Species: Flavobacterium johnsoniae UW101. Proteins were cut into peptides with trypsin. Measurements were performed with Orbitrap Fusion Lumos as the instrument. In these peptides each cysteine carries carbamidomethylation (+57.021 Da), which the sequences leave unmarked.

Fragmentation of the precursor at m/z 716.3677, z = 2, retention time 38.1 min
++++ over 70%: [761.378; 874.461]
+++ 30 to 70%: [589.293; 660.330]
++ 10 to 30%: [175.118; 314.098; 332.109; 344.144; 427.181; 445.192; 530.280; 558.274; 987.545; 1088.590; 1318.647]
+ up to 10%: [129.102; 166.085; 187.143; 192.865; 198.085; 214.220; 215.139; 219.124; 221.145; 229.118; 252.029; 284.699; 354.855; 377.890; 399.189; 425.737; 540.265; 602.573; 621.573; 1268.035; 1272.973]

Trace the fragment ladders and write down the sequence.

Precursor (2+) at m/z 716.3677: neutral mass 1430.721 Da.

Stepping through the y ions from the C-terminus, beginning from water plus a proton (19.018):
y1 175.118: +156.100 = R
y(n) 589.293: +414.175 = an open gap
y(n) 660.330: +71.037 = A
y(n) 761.378: +101.048 = T
y(n) 874.461: +113.083 = L/I
y(n) 987.545: +113.084 = L/I
y(n) 1088.590: +101.045 = T
y(n) 1318.647: +230.057 = tentatively D + D
From the last y ion to the whole peptide (MH+): 113.08 = L/I

In the b series, reading runs from the N-terminus and begins at a proton (1.007):
b2 229.118: +228.111 = possibly D + L/I, or E + V, or M + P
b3 344.144: +115.026 = D
b4 445.192: +101.048 = T
b5 558.274: +113.082 = L/I

Given the precursor mass, the b ion at 229.118 and the y ion at 1318.647 break bonds that are 115.03 apart: tentatively D

Partial sequence: L{115.03}DTLLTA{414.175}R. Read L as L or I.

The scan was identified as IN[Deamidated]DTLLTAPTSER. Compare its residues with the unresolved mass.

N[Deamidated] weighs 115.027, for the gap of 115.03.
PTSE weighs 414.175, for the gap of 414.175.
The peptide's calculated mass is 1430.725 Da.

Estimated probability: 99%
Annotation:
175.12	y1
187.14	int. TL-CO
215.14	int. TL
229.12	b2
314.10	int. N[Deamidated]DT-H2O
332.11	int. N[Deamidated]DT
344.14	b3
427.18	b4-H2O
445.19	b4
530.28	a5
540.27	b5-H2O
558.27	b5
589.29	y5
660.33	y6
761.38	y7
874.46	y8
987.55	y9
1088.59	y10
1318.65	y12